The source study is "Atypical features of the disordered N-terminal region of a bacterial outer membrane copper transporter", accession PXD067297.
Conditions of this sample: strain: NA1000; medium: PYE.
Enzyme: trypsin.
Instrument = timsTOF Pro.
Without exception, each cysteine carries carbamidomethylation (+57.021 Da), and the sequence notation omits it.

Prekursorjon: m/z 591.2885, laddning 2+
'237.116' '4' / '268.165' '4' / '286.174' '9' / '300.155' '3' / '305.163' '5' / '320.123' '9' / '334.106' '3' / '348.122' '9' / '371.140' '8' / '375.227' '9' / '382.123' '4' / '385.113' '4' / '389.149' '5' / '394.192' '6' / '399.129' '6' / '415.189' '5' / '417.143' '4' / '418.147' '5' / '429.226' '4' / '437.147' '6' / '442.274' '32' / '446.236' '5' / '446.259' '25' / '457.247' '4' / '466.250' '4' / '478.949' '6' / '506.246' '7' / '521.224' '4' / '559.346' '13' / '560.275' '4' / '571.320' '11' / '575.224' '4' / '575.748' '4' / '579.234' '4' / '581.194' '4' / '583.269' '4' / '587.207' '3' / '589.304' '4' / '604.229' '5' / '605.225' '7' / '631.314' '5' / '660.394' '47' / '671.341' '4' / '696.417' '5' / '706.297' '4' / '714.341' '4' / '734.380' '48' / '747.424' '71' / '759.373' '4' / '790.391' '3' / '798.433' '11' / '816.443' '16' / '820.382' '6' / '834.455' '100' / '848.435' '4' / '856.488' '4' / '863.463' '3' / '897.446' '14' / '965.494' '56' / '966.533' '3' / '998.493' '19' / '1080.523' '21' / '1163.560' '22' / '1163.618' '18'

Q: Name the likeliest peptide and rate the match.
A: TDMSSTIADLK
Confidence: confident

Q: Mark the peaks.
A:
| m/z | ion |
|---|---|
| 268.17 | internal TIA-H2O |
| 286.17 | internal TIA |
| 300.16 | internal IAD |
| 320.12 | a3 |
| 334.11 | internal DMS |
| 348.12 | b3 |
| 375.23 | y3 |
| 417.14 | b4-H2O |
| 446.26 | y4 |
| 559.35 | y5 |
| 605.23 | b6-H2O |
| 660.39 | y6 |
| 747.42 | y7 |
| 816.44 | y8-H2O |
| 834.46 | y8 |
| 965.49 | y9 |
| 1080.52 | y10 |